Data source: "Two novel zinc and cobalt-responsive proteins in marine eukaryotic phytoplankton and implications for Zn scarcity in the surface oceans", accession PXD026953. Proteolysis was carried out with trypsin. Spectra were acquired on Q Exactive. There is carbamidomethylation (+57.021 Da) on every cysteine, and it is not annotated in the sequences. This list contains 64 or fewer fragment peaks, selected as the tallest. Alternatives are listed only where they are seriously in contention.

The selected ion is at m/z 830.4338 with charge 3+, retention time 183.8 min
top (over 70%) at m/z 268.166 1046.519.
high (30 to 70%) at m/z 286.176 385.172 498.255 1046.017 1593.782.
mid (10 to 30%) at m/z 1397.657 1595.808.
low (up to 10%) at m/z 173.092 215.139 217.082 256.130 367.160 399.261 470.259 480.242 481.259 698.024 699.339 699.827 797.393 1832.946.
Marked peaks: y4 480.242, y12 1397.657, y12++ 699.339, y14 1593.782, y14++ 797.393, y19++ 1046.017, b2 173.092, b3 286.176, b4 399.261, b3-H2O 268.166, internal TI 215.139, internal SE 217.082, internal PAS 256.130, internal PASE 385.172, internal PASEI 498.255, y19++ M+1 1046.519
Candidate peptides:
* ATILPASEIPVPADKFEETFGEK - 0.90
Chemical formula: C114H177N25O37
Theoretical neutral mass: 2488.2737 Da
Precursor error: +2.3 ppm
Share of listed intensity explained: 89%
Cleavages seen: 6 of 22
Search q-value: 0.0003
Neutral mass: 2488.280 Da
Order taken from the database: A1-T2, P5-I9, P10-V11, P12-T19, F20-K23